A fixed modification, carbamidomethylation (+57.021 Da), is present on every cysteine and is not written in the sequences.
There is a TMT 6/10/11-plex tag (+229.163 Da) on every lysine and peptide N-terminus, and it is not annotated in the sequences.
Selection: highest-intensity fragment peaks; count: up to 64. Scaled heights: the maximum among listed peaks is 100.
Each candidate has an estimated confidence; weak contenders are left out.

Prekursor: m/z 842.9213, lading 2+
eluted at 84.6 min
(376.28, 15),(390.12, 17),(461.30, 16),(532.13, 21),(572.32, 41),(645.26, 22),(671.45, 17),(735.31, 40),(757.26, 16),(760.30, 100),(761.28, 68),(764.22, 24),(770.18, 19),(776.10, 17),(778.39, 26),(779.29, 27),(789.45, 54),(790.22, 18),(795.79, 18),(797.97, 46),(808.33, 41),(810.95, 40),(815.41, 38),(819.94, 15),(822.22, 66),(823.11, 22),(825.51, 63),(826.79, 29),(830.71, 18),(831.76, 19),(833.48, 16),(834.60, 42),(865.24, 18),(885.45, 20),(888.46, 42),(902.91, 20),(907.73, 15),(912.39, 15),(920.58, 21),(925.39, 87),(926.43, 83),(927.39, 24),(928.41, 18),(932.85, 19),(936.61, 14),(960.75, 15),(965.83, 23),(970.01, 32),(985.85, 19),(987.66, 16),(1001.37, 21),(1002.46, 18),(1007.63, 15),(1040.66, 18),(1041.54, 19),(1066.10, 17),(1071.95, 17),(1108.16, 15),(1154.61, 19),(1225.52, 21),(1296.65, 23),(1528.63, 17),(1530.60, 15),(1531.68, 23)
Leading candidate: CAALDGAIYCVSR
Chance of being right: 99%
Formula: C68[13C]4H118N19[15N]O22S2
Calculated monoisotopic mass: 1683.8276 Da
Intensity explained: 21%
Bond coverage: 7 of 12
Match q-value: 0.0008
Protein match: Kelch repeat and BTB domain-containing protein 11 (KBTBD11, O94819)
Protein positions: 555-567
Precursor neutral mass: 1683.828 Da
Stretches of unproven order: G6-A7, Y9-R13
Fragment annotation: 925.39 [y8]; 1040.66 [y9]; 390.12 [b1]; 461.30 [b2]; 532.13 [b3]; 645.26 [b4]; 760.30 [b5]; 888.46 [b7]; 1001.37 [b8]; 779.29 [y6-H2O]

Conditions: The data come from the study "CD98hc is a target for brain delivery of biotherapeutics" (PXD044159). Derived from Homo sapiens. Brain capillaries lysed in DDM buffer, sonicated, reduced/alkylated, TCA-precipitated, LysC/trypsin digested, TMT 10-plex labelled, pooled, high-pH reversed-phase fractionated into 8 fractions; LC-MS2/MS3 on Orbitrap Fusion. Cleavage enzyme: trypsin. Instrument used: Orbitrap Fusion. Fragmentation used: CID. Fragment masses are of low resolution, good to about 0.5 m/z.